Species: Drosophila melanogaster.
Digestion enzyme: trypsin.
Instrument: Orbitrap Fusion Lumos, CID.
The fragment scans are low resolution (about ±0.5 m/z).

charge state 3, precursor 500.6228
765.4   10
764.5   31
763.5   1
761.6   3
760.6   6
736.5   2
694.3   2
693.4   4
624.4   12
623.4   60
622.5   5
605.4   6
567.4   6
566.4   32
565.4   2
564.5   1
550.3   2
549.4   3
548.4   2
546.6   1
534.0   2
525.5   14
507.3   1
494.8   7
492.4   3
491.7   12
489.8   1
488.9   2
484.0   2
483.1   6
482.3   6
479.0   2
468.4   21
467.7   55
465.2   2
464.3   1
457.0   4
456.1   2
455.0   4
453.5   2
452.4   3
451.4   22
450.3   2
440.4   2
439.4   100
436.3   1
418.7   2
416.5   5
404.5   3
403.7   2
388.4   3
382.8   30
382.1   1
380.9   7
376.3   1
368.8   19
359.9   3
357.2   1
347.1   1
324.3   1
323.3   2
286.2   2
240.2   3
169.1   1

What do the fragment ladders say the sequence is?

A precursor at m/z 500.6228 with charge 3+ means a neutral mass of 1498.847 Da.

y series, read from the C-terminus, starting from water plus a proton (19.018):
y1 451.4: +432.4 = K(+304.21)
y2 566.4: +115.0 = D
y3 623.4: +57.0 = G
y4 736.5: +113.1 = L/I
Gap from the last y ion to MH+: 763.4 = an unread stretch

b-ion series, N-terminus onward, starting at 1.007 (a proton):
b ion 693.4: +692.4 = an unread stretch
b ion 764.5: +71.1 = A

Together the steps give [692.4]ALGDK[+304.2071], with each open stretch written as its mass. L = Leu or Ile.

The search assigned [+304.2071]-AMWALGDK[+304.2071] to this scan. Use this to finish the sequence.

692.4 = [+304.2071]-AMW (calculated 692.364)
Total: 1498.846 Da calculated, 1498.847 Da from the precursor.

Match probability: 99%
Labelled peaks: 439.4 -> b5++, 623.4 -> y3+, 467.7 -> b6++, 566.4 -> y2+, 764.5 -> b4+, 382.8 -> b4++, 451.4 -> y1+, 368.8 -> y4++, 525.5 -> b7++, 624.4 -> y3+ isotope, 765.4 -> b4+ isotope, 605.4 -> y3-H2O+, 567.4 -> y2+ isotope, 693.4 -> b3+, 404.5 -> y5++, 549.4 -> y2-NH3+, 452.4 -> y1+ isotope, 736.5 -> y4+, 694.3 -> b3+ isotope